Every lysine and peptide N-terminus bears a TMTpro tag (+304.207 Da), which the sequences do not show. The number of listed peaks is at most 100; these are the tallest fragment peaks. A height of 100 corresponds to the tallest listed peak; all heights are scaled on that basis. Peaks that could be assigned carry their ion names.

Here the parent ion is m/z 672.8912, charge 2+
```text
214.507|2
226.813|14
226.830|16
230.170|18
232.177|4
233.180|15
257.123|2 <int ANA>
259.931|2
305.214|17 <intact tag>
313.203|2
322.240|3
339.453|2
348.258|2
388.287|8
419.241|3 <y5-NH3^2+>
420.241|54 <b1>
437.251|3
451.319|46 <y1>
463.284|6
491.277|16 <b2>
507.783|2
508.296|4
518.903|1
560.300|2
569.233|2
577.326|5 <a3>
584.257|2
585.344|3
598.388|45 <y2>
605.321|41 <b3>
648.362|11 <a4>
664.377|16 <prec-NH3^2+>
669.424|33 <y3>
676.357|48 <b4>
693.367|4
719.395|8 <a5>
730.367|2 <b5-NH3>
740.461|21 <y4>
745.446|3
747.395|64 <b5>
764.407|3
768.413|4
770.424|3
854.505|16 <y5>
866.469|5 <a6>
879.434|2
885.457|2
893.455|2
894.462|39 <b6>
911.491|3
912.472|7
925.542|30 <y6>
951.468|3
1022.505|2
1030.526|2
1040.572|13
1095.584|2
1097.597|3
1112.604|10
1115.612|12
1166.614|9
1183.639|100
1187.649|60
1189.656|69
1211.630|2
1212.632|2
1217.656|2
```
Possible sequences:
  DANAAFK - 0.99
Modifications: only the fixed ones
Elemental formula: C48[13C]14H99N11[15N]4O17
Theoretical neutral mass: 1343.7694 Da
Error: -1.2 ppm
Backbone bonds with an ion: 6 of 6
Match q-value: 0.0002
From protein: Peptidase, M16 family (Bd1078, Q6MNZ4)
Position in protein: 434-440
Organism: Bdellovibrio bacteriovorus
Neutral mass: 1343.768 Da
Residues whose order the peaks leave open: none

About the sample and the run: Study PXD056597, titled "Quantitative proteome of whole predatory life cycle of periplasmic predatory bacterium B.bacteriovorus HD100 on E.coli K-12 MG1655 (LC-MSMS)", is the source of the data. Sampled organism(s): Bdellovibrio bacteriovorus HD100. Recorded for this sample: strain: HD100 and K-12 MG1655; material: cell pellet; genotype: wild type; medium: Ca/HEPES buffer. Proteolysis was carried out with trypsin. Note that the instrument was Orbitrap Fusion Lumos.